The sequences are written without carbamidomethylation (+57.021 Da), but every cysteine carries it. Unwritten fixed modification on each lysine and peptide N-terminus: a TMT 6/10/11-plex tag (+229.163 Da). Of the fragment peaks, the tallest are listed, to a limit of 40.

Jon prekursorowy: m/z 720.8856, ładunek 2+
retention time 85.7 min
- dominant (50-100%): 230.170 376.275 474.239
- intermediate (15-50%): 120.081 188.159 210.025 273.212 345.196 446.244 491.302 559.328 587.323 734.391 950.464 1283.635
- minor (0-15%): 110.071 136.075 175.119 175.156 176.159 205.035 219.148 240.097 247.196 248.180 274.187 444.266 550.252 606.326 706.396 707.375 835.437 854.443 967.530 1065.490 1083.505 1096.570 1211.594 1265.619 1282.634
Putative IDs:
  DELFTDDK [99%]
Explained intensity: 77%
Bond coverage: 7 of 7
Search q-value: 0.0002
Protein: Carnitine O-palmitoyltransferase 2, mitochondrial (CPT2, P23786)
Protein positions: 232-239
Assignments:
120.081 immonium F
230.170 whole tag
345.196 b1
376.275 y1
446.244 a2
474.239 b2
491.302 y2
559.328 a3
587.323 b3
606.326 y3
706.396 a4
707.375 y4
734.391 b4
835.437 b5
854.443 y5
950.464 b6
967.530 y6
1065.490 b7
1096.570 y7

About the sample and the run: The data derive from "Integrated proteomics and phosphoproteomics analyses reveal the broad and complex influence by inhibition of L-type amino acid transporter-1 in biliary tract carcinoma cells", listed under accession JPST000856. The sample is from Homo sapiens. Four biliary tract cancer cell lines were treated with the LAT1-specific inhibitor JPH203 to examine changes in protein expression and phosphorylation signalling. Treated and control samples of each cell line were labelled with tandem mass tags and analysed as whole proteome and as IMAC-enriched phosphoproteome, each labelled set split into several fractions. Sample details: strain: KKU-100; material: biliary tract cancer cells; extract: whole proteome. Enzymatic digestion was performed using trypsin. The measurements were made on Q Exactive.